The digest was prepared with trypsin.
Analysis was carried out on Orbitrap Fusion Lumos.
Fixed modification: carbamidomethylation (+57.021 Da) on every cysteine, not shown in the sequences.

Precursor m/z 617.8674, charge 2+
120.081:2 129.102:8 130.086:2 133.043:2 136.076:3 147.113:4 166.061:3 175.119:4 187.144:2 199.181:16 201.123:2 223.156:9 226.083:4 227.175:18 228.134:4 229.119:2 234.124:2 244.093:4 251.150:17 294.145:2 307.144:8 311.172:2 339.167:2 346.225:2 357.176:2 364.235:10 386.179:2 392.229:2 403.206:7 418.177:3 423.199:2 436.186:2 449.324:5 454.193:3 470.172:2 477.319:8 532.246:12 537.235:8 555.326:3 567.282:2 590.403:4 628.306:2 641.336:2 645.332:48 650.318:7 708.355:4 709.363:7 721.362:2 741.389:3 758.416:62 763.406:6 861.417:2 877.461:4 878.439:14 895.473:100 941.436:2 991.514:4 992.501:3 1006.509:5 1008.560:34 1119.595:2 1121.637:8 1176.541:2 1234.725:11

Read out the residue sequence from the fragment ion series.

The precursor, m/z 617.8674 with charge state 2+, has neutral mass 1233.720 Da.

y series, read from the C-terminus, beginning at water plus a proton (19.018):
y1 175.119: +156.101 = R
y3 403.206: +228.087 = possibly M + P, or N + N (order not shown)
y4 532.246: +129.040 = E
y5 645.332: +113.086 = L/I
y6 758.416: +113.084 = L/I
y7 895.473: +137.057 = H
y8 1008.560: +113.087 = L/I
y9 1121.637: +113.077 = L/I
Spacing between the final y ion and MH+: 113.09 = L/I

b series (read from the N-terminus; start 1.007, a proton):
b2 227.175: +226.168 = perhaps L/I + L/I
b4 477.319: +250.144 = possibly H + L/I (order not shown)
b5 590.403: +113.084 = L/I

These singly charged ions give only part of the sequence: LLLHLLE[gap 228.087]R. L = Leu or Ile.

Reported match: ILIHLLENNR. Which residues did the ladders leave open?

- NN: calculated 228.086, observed 228.087
Total: 1233.719 Da calculated, 1233.720 Da from the precursor.

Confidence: near certain
Matched peaks:
* 175.119 = y1
* 199.181 = a2
* 223.156 = internal IH-CO
* 227.175 = b2
* 251.150 = internal IH
* 364.235 = internal LIH
* 386.179 = y3-NH3
* 403.206 = y3
* 449.324 = a4
* 477.319 = b4
* 532.246 = y4
* 590.403 = b5
* 628.306 = y5-NH3
* 645.332 = y5
* 741.389 = y6-NH3
* 758.416 = y6
* 877.461 = y7-H2O
* 895.473 = y7
* 1008.560 = y8
* 1121.637 = y9
* 1234.725 = precursor
Probable second peptide in the scan: ENLDLLTECK, 2+, precursor 617.80. Ions: y1 147.113, b2 244.093, y2 307.144, b3 357.176, y3 436.186, y4 537.235, y5 650.318, y6 763.406, y8 991.514